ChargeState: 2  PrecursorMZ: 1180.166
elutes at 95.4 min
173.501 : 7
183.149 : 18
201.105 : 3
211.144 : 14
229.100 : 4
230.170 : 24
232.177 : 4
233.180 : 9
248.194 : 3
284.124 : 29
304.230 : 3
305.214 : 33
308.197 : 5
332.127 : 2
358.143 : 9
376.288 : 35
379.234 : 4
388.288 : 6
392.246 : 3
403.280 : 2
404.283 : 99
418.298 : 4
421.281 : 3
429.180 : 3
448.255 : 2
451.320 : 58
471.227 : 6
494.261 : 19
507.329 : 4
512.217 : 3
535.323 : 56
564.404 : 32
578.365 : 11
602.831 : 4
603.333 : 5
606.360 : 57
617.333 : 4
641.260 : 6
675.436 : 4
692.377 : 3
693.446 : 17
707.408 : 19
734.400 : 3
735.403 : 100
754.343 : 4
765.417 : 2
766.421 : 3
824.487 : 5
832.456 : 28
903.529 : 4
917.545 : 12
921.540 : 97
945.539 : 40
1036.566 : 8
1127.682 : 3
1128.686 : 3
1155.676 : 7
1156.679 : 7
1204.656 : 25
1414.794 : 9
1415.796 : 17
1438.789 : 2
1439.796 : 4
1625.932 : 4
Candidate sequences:
#1 (tmtpro)-VMAEPIPLPADPMELK(tmtpro) - very strong, 99%
Mods: a TMTpro tag on the N-terminus and a TMTpro tag on K16
Molecular formula: C95[13C]14H181N19[15N]4O29S2
Calculated monoisotopic mass: 2358.3188 Da
Matched intensity: 89%
Bond coverage: 13 of 15
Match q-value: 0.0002
Stretches of unproven order: P7-L8, P9-A10
Fragment ions: 183.15 (int. PI-CO) | 201.11 (int. PM-CO) | 211.14 (int. PI) | 229.10 (int. PM) | 284.12 (int. PAD) | 305.21 (intact tag) | 308.20 (int. PIP) | 332.13 (int. MAE) | 358.14 (int. PME) | 376.29 (a1+) | 379.23 (int. PLPA) | 404.28 (b1+) | 421.28 (int. PIPL) | 429.18 (int. MAEP) | 451.32 (y1+) | 471.23 (int. PMEL) | 494.26 (int. PLPAD) | 507.33 (a2+) | 512.22 (int. PADPM) | 535.32 (b2+) | 564.40 (y2+) | 578.37 (a3+) | 602.83 (y8++) | 603.33 (y8++ iso1) | 606.36 (b3+) | 641.26 (int. PADPME) | 675.44 (y3-H2O+) | 693.45 (y3+) | 707.41 (a4+) | 735.40 (b4+) | 824.49 (y4+) | 832.46 (b5+) | 903.53 (y5-H2O+) | 917.55 (a6+) | 921.54 (y5+) | 945.54 (b6+) | 1036.57 (y6+) | 1127.68 (a8+) | 1128.69 (a8+ iso1) | 1155.68 (b8+) | 1156.68 (b8+ iso1) | 1204.66 (y8+) | 1414.79 (y10+) | 1438.79 (b11+) | 1439.80 (b11+ iso1)

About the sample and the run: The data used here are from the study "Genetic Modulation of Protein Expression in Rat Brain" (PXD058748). The sample is from Rattus norvegicus. Conditions of this sample: material: whole brain. The peptides result from digestion with trypsin. Recorded with HCD fragmentation (instrument: Orbitrap Fusion).